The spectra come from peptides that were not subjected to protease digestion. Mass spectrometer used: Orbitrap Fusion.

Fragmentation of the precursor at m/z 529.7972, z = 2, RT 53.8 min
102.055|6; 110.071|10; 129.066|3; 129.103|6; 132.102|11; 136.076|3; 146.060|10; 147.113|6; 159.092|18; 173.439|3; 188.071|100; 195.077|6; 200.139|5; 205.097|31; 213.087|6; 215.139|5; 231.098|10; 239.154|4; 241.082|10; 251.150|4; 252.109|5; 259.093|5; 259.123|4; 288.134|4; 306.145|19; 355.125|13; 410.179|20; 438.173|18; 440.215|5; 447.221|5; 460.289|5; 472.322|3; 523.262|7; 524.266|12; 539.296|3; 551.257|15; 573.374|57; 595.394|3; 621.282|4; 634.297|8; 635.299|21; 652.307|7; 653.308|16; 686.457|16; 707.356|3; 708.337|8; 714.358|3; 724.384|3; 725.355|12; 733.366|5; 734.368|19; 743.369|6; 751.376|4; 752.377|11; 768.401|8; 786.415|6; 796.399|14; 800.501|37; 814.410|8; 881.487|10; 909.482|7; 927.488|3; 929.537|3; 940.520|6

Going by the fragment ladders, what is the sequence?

The precursor has m/z 529.7972 and charge 2+, which gives a neutral mass of 1057.580 Da.

The y-ion series, read from the C-terminus, with a start of 19.018 (water plus a proton):
y1 132.102: +113.084 = L/I
y ion 472.322: +340.220 = an unread stretch
y ion 573.374: +101.052 = T
y ion 686.457: +113.083 = L/I
y ion 800.501: +114.044 = N
y ion 929.537: +129.036 = E
Last y ion to whole peptide (MH+): 129.05 = E

b series (read from the N-terminus; start 1.007, a proton):
b2 259.093: +258.086 = maybe E + E
b ion 743.369: +484.276 = an unread stretch
b ion 814.410: +71.041 = A
b ion 927.488: +113.078 = L/I
Taking water and the last b ion from MH+ leaves 113.09 = L/I

From b 743.369, y 472.322 and the neutral mass: 156.10 = R

Assigned peptide EENITRALI, theoretical mass 1057.577 Da. These steps cannot tell L from I.

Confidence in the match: 99%
Peak labels: {"a1": 102.055, "y1": 132.102, "a2": 231.098, "b2-H2O": 241.082, "b2": 259.093, "b3-H2O": 355.125, "y4": 472.322, "y5": 573.374, "y6": 686.457, "b6-H2O": 725.355, "b6": 743.369, "a7": 786.415, "b7-H2O": 796.399, "y7": 800.501, "b7": 814.410, "b8-H2O": 909.482, "b8": 927.488, "y8": 929.537}